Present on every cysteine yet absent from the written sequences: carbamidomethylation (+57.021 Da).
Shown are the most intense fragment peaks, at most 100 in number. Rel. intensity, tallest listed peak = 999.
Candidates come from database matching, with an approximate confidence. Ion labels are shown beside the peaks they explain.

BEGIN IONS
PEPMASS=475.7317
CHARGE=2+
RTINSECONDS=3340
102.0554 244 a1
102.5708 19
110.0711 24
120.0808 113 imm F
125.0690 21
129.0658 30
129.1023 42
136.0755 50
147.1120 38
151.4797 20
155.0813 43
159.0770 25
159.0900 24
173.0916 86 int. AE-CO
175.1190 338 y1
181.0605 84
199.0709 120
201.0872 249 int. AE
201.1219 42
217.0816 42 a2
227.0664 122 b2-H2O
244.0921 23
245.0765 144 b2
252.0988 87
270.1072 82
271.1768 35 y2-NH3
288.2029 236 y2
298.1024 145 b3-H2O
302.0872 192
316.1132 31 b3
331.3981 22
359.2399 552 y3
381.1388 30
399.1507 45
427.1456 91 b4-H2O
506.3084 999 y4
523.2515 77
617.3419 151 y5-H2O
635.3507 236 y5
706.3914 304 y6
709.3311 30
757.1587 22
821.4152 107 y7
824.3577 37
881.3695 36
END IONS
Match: EDAEFALR
ID confidence: 0.99
PTMs: none
Elemental formula: C41H63N11O15
Theoretical neutral mass: 949.4505 Da
Error: -1.7 ppm
Bonds covered: 7 of 7
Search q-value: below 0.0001
Observed mass: 949.449 Da
Residues whose order the peaks leave open: none

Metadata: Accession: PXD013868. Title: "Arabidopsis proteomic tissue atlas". Organism(s): Arabidopsis thaliana. The digesting enzyme was trypsin. Instrument: Q Exactive HF (fragmentation by HCD).